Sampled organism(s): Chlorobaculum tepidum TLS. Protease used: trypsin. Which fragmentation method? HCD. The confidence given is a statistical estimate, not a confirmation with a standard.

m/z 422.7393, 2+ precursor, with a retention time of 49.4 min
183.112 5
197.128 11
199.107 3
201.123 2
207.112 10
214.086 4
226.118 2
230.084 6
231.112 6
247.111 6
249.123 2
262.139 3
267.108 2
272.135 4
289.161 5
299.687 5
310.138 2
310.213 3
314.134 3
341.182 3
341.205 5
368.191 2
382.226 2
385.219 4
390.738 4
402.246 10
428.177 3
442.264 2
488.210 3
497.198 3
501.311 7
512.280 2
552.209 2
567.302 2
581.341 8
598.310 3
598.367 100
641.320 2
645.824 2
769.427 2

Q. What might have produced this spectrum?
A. VM[+15.9949]PVINR (prob. 99%)

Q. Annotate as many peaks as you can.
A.
598.367 → y5
197.128 → int PV
402.246 → y3
581.341 → y5-NH3
501.311 → y4
247.111 → b2
183.112 → b2-CH4SO
289.161 → y2
299.687 → y5(2+)
385.219 → y3-NH3
272.135 → y2-NH3
390.738 → parent-CH4SO(2+)
310.213 → int PVI

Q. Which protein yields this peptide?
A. Cell shape-determining protein MreC (CT0568, Q8KEW4), residues 169 to 175.

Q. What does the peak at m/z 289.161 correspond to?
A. m/z 289.161 represents y2, namely the last 2 residues (NR), charge 1+.

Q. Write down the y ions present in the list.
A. y2, y3, y4 and y5.